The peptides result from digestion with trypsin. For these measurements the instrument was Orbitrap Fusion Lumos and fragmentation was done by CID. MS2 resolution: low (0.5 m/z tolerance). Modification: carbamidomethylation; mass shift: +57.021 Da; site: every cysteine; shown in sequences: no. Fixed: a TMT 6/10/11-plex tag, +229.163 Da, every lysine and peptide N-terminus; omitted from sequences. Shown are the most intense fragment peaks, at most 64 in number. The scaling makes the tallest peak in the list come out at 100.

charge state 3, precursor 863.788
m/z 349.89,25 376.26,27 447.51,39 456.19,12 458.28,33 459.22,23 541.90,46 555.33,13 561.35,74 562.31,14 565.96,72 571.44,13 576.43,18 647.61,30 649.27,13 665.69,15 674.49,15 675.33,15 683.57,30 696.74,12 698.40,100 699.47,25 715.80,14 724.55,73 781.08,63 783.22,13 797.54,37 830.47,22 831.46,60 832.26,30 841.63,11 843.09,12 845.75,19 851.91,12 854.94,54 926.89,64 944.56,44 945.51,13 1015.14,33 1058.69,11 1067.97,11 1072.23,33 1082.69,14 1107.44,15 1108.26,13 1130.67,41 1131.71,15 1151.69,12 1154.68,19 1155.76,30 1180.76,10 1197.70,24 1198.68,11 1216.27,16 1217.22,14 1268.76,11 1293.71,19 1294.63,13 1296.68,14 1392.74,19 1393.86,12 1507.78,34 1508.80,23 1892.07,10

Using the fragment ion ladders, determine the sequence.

The neutral mass is 2588.342 Da for the 3+ precursor at m/z 863.788.

The y series is read from the C-terminus and starts from water plus a proton (19.018):
y1 376.26: +357.24 = K(+229.16)
y2 447.51: +71.25 = A
y3 561.35: +113.84 = N
y4 698.40: +137.05 = H
y5 797.54: +99.14 = V
y(n) 1082.69: +285.15 = perhaps E + R, or V + W (order unknown)
y(n) 1197.70: +115.01 = D
y(n) 1296.68: +98.98 = V
Subtracting the last y ion from MH+: 1292.67 = residues not identified by this step

The b-ion series, read from the N-terminus, with a start of 1.007 (one proton):
b2 456.19: +455.18 = perhaps E + P, or L/I + L/I, after taking off the terminal +229.16 (order unknown)
b3 555.33: +99.14 = V
b4 683.57: +128.24 = Q
b5 830.47: +146.90 = F
b6 944.56: +114.09 = N
b7 1130.67: +186.11 = W
b8 1293.71: +163.04 = Y
b9 1392.74: +99.03 = V
b10 1507.78: +115.04 = D
b(n) 1892.07: +384.29 = residues not identified by this step

Putting the steps together: (455.18 Da)VQFNWYVD(285.15 Da)VHNAK. This is not a full sequence.

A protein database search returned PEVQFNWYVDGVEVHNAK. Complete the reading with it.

455.18: (tmt)-PE, 455.258 by calculation
285.15: GVE, 285.132 by calculation
Calculated mass 2588.343 Da; observed 2588.342 Da.

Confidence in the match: 0.99
Fragment annotation: y4++ at 349.89, y1 at 376.26, y2 at 447.51, b2 at 456.19, y8++ at 541.90, b3 at 555.33, y3 at 561.35, y3 isotope at 562.31, b7++ at 565.96, b8++ at 647.61, y10++ at 649.27, b4 at 683.57, b9++ at 696.74, y4 at 698.40, y4 isotope at 699.47, b11++ at 783.22, y5 at 797.54, b5 at 830.47, b6 at 944.56, b6 isotope at 945.51, b15++ at 1015.14, y16-H2O++ at 1058.69, y16++ at 1067.97, b16++ at 1072.23, y8 at 1082.69, b17++ at 1107.44, b7 at 1130.67, b7 isotope at 1131.71, y9-NH3 at 1180.76, y9 at 1197.70, y9 isotope at 1198.68, b8 at 1293.71, b8 isotope at 1294.63, y10 at 1296.68, b9 at 1392.74, b9 isotope at 1393.86, b10 at 1507.78, b10 isotope at 1508.80, b14 at 1892.07